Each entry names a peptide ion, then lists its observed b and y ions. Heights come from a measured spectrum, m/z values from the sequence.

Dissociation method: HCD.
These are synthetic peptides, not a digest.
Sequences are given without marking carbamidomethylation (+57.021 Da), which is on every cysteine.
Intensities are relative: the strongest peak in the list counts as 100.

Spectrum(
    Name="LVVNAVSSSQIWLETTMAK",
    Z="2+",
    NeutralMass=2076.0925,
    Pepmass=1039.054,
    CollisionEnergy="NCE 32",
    ions=[(147.113, 7, "y1"), (213.160, 56, "b2"), (218.150, 9, "y2"), (312.228, 15, "b3"), (349.190, 10, "y3"), (426.271, 7, "b4"), (450.238, 15, "y4"), (497.308, 45, "b5"), (551.286, 29, "y5"), (596.377, 8, "b6"), (680.328, 33, "y6"), (683.409, 3, "b7"), (793.412, 29, "y7"), (979.492, 59, "y8"), (985.531, 2, "b10"), (1092.576, 23, "y9"), (1098.615, 4, "b11"), (1220.634, 14, "y10"), (1307.666, 25, "y11"), (1394.698, 31, "y12"), (1481.730, 100, "y13"), (1580.799, 38, "y14"), (1651.836, 12, "y15"), (1765.879, 14, "y16")]
)

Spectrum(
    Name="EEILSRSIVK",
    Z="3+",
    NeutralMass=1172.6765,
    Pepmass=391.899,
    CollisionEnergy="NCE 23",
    ions=[(259.092, 5, "b2"), (301.703, 13, "y5^2"), (345.219, 81, "y6^2"), (401.761, 100, "y7^2"), (458.303, 47, "y8^2"), (522.824, 4, "y9^2"), (602.398, 7, "y5"), (689.430, 16, "y6"), (802.515, 1, "y7")]
)

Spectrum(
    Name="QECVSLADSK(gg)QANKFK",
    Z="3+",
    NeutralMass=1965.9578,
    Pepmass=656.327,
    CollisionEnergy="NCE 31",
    ions=[(147.113, 9, "y1"), (258.108, 10, "b2"), (294.181, 10, "y2"), (418.139, 4, "b3"), (422.276, 4, "y3"), (489.280, 2, "y7^2"), (532.796, 18, "y8^2"), (536.319, 5, "y4"), (590.309, 14, "y9^2"), (607.356, 10, "y5"), (625.828, 30, "y10^2"), (682.370, 23, "y11^2"), (725.886, 100, "y12^2"), (735.415, 10, "y6"), (775.420, 32, "y13^2"), (855.436, 23, "y14^2"), (910.933, 3, "b15^2"), (919.957, 5, "y15^2"), (977.553, 3, "y7"), (1064.585, 6, "y8"), (1179.612, 7, "y9"), (1250.649, 7, "y10"), (1450.765, 2, "y12")]
)

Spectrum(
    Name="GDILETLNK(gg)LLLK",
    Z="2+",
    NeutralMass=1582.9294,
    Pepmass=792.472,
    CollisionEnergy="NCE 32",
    ions=[(147.113, 22, "y1"), (173.056, 3, "b2"), (260.197, 25, "y2"), (286.140, 100, "b3"), (373.281, 21, "y3"), (399.224, 22, "b4"), (486.365, 17, "y4"), (528.266, 11, "b5"), (528.842, 6, "y8^2"), (593.364, 5, "y9^2"), (629.314, 9, "b6"), (649.906, 20, "y10^2"), (706.448, 3, "y11^2"), (728.503, 17, "y5"), (742.398, 4, "b7"), (763.961, 3, "y12^2"), (842.546, 51, "y6"), (856.441, 2, "b8"), (955.630, 42, "y7"), (1056.678, 97, "y8"), (1098.579, 5, "b9"), (1185.720, 100, "y9"), (1211.663, 5, "b10"), (1298.804, 29, "y10"), (1324.747, 4, "b11"), (1411.888, 1, "y11"), (1437.831, 3, "b12")]
)

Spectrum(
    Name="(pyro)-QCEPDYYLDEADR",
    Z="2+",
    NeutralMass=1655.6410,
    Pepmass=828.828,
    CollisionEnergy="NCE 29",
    ions=[(175.119, 21, "y1"), (272.070, 58, "b2"), (290.146, 13, "y2"), (361.183, 19, "y3"), (401.113, 54, "b3"), (490.226, 40, "y4"), (605.253, 72, "y5"), (613.192, 42, "b5"), (628.775, 67, "y10^2"), (718.337, 92, "y6"), (776.256, 19, "b6"), (881.400, 100, "y7"), (939.319, 6, "b7"), (1044.463, 45, "y8"), (1159.490, 22, "y9"), (1256.543, 66, "y10")]
)

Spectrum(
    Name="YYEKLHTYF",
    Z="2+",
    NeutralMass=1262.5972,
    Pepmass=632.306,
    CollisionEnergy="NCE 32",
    ions=[(166.086, 40, "y1"), (327.134, 71, "b2"), (329.150, 54, "y2"), (417.711, 12, "b6^2"), (430.197, 4, "y3"), (456.177, 19, "b3"), (468.235, 44, "b7^2"), (469.243, 5, "y7^2"), (549.766, 14, "b8^2"), (550.774, 23, "y8^2"), (567.256, 57, "y4"), (584.271, 7, "b4"), (680.340, 24, "y5"), (697.356, 20, "b5"), (808.435, 41, "y6"), (834.414, 38, "b6"), (935.462, 50, "b7"), (937.478, 100, "y7"), (1098.526, 5, "b8"), (1100.541, 45, "y8")]
)

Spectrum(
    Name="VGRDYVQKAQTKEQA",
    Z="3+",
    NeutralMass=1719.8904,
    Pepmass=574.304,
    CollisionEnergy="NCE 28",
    ions=[(157.097, 1, "b2"), (218.114, 18, "y2"), (296.148, 3, "b5^2"), (313.198, 4, "b3"), (345.682, 7, "b6^2"), (347.156, 7, "y3"), (388.201, 5, "y7^2"), (409.711, 19, "b7^2"), (428.225, 15, "b4"), (452.248, 29, "y8^2"), (473.759, 26, "b8^2"), (475.251, 14, "y4"), (509.277, 90, "b9^2"), (516.278, 11, "y9^2"), (565.812, 5, "y10^2"), (573.307, 33, "b10^2"), (576.299, 44, "y5"), (591.289, 30, "b5"), (623.831, 29, "b11^2"), (647.344, 12, "y11^2"), (687.878, 32, "b12^2"), (690.357, 92, "b6"), (704.357, 45, "y6"), (752.399, 42, "b13^2"), (775.394, 75, "y7"), (816.429, 6, "b14^2"), (818.416, 100, "b7"), (903.489, 27, "y8"), (946.510, 17, "b8"), (1031.548, 3, "y9")]
)